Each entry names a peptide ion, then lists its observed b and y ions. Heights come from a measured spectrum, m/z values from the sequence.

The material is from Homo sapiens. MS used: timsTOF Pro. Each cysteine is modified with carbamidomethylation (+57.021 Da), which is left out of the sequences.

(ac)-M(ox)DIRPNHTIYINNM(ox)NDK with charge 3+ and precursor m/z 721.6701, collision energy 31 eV
  262.140 | 0.213 [y2]
  376.183 | 0.307 [y3]
  418.164 | 0.093 [b3]
  461.714 | 0.298 [b7^2]
  512.237 | 0.564 [b8^2]
  523.218 | 0.111 [y4]
  568.779 | 1.000 [b9^2]
  570.771 | 0.351 [y9^2]
  574.265 | 0.182 [b4]
  621.295 | 0.249 [y10^2]
  637.261 | 0.120 [y5]
  650.311 | 0.311 [b10^2]
  671.318 | 0.044 [b5]
  689.825 | 0.320 [y11^2]
  706.853 | 0.218 [b11^2]
  751.304 | 0.471 [y6]
  763.875 | 0.178 [b12^2]
  785.361 | 0.249 [b6]
  795.372 | 0.355 [y13^2]
  820.896 | 0.302 [b13^2]
  864.388 | 0.169 [y7]
  894.414 | 0.271 [b14^2]
  922.420 | 0.365 [b7]
  929.965 | 0.102 [y15^2]
  951.435 | 0.124 [b15^2]
  1008.949 | 0.302 [b16^2]
  1023.468 | 0.053 [b8]
  1027.451 | 0.396 [y8]
  1140.535 | 0.204 [y9]

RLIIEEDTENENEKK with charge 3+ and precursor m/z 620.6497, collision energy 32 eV
  270.192 | 0.141 [b2]
  275.208 | 0.349 [y2]
  324.172 | 0.234 [y5^2]
  381.193 | 0.185 [y6^2]
  383.277 | 0.375 [b3]
  404.250 | 0.135 [y3]
  485.764 | 0.188 [b8^2]
  496.238 | 0.156 [y8^2]
  496.361 | 1.000 [b4]
  518.293 | 0.094 [y4]
  553.752 | 0.141 [y9^2]
  618.273 | 0.026 [y10^2]
  625.403 | 0.453 [b5]
  647.336 | 0.172 [y5]
  754.446 | 0.156 [b6]
  761.379 | 0.315 [y6]
  857.418 | 0.135 [b14^2]
  869.473 | 0.411 [b7]
  890.421 | 0.148 [y7]
  970.520 | 0.104 [b8]
  991.469 | 0.096 [y8]
  1099.563 | 0.062 [b9]
  1106.496 | 0.133 [y9]
  1235.539 | 0.133 [y10]
  1364.581 | 0.029 [y11]

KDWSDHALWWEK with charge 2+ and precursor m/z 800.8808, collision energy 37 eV
  244.129 | 0.392 [b2]
  276.155 | 0.469 [y2]
  462.235 | 0.516 [y3]
  517.241 | 0.446 [b4]
  632.267 | 1.000 [b5]
  648.314 | 0.592 [y4]
  761.398 | 0.777 [y5]
  769.326 | 0.508 [b6]
  832.435 | 0.246 [y6]
  840.363 | 0.238 [b7]
  953.448 | 0.346 [b8]
  969.494 | 0.415 [y7]
  1084.521 | 0.423 [y8]
  1139.527 | 0.223 [b9]
  1171.553 | 0.800 [y9]
  1454.649 | 0.200 [b11]

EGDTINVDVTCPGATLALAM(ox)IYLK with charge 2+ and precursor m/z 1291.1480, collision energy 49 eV
  403.146 | 1.000 [b4]
  423.260 | 0.333 [y3]
  516.230 | 0.596 [b5]
  536.344 | 0.455 [y4]
  630.273 | 0.232 [b6]
  729.341 | 0.101 [b7]
  754.417 | 0.505 [y6]
  844.368 | 0.727 [b8]
  867.501 | 0.677 [y7]
  938.538 | 0.556 [y8]
  943.437 | 0.293 [b9]
  1044.484 | 0.263 [b10]
  1152.670 | 0.232 [y10]
  1204.515 | 0.212 [b11]
  1377.781 | 0.394 [y13]
  1537.812 | 0.232 [y14]
  1638.859 | 0.515 [y15]

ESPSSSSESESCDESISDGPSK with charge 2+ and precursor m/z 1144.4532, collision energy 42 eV
  331.198 | 1.000 [y3]
  388.219 | 0.299 [y4]
  503.246 | 0.431 [y5]
  575.231 | 0.190 [b6]
  590.278 | 0.314 [y6]
  703.362 | 0.343 [y7]
  791.305 | 0.307 [b8]
  878.337 | 0.307 [b9]
  1034.464 | 0.380 [y10]
  1281.526 | 0.299 [y12]
  1497.601 | 0.146 [y14]

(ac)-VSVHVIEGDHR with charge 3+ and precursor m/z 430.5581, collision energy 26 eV
  229.118 | 0.398 [b2]
  312.178 | 1.000 [y2]
  413.214 | 0.464 [y7^2]
  427.205 | 0.464 [y3]
  465.246 | 0.235 [b4]
  481.744 | 0.717 [y8^2]
  484.226 | 0.434 [y4]
  531.278 | 0.367 [y9^2]
  564.314 | 0.157 [b5]
  574.794 | 0.765 [y10^2]
  613.269 | 0.801 [y5]
  677.398 | 0.145 [b6]
  726.353 | 0.548 [y6]
  825.421 | 0.428 [y7]
  962.480 | 0.313 [y8]

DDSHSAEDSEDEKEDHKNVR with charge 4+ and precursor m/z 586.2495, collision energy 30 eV
  327.196 | 1.000 [y5^2]
  388.230 | 0.355 [y3]
  455.152 | 0.378 [b4]
  513.278 | 0.600 [y8^2]
  516.325 | 0.341 [y4]
  613.221 | 0.222 [b6]
  635.313 | 0.074 [y10^2]
  653.384 | 0.348 [y5]
  699.834 | 0.629 [y11^2]
  742.264 | 0.289 [b7]
  768.411 | 0.193 [y6]